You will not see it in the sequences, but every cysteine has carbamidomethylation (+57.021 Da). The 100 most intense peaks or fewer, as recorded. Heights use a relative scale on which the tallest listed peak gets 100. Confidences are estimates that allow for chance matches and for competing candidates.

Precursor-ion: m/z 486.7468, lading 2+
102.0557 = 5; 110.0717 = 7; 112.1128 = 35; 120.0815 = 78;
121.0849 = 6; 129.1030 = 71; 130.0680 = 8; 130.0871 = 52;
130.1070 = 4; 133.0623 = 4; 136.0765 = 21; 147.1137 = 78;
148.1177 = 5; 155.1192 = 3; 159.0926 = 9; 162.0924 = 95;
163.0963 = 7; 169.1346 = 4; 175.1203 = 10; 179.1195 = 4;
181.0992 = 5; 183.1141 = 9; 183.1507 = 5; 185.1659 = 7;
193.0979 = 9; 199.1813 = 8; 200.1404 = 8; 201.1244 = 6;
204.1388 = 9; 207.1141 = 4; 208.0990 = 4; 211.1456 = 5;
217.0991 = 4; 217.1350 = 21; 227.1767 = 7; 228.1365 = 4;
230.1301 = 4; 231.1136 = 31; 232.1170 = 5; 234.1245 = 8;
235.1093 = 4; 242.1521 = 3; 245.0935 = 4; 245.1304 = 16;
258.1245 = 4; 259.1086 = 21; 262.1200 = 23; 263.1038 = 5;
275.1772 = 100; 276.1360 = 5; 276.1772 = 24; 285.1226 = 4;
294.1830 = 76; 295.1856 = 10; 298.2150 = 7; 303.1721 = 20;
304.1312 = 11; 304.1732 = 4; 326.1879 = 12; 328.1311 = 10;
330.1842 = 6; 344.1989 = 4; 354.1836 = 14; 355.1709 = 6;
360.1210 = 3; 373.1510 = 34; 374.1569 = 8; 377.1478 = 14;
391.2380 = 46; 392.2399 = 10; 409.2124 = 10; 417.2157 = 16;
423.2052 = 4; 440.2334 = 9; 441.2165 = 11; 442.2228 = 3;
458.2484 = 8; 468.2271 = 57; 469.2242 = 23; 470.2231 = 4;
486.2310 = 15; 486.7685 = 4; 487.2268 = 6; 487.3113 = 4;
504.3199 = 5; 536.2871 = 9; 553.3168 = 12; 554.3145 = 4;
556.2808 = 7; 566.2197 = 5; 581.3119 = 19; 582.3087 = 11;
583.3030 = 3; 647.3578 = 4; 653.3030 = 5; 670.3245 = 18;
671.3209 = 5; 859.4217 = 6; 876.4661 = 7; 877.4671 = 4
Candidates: {"(+26)-LYNFDFK": "highly likely, 90%"}
Mods: an acetaldehyde adduct on the N-terminus; Monoisotopic mass: 971.4753 Da; Share of listed intensity explained: 43%; Backbone bonds with an ion: 5 of 6; Neutral mass: 971.479 Da; Residues the ladder does not order: L1-Y2
Annotated peaks: a2 275.1772; y1 147.1137; Imm-F 120.0815; y2 294.1830; y1-H2O 129.1030; y1-NH3 130.0871; a1 112.1128; Imm-Y 136.0765; b2 303.1721; y5 670.3245; b3 417.2157; internal NFD 377.1478; y3 409.2124; y2 isotope 295.1856; y4 556.2808; Imm-F isotope 121.0849; y5-NH3 653.3030; y1 isotope 148.1177; b2 isotope 304.1732; y1-H2O isotope 130.1070

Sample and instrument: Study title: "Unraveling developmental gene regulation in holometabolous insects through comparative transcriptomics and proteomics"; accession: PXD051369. This one is from Bombyx mori. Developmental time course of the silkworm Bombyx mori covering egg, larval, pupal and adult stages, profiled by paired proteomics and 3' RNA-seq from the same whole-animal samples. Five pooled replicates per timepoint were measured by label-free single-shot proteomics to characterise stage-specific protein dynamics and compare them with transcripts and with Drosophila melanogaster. Sample details: material: whole animal; time: egg, freshly laid (white); stage: egg. enzyme=trypsin. Precursors were fragmented using HCD; instrument: Orbitrap Exploris 480.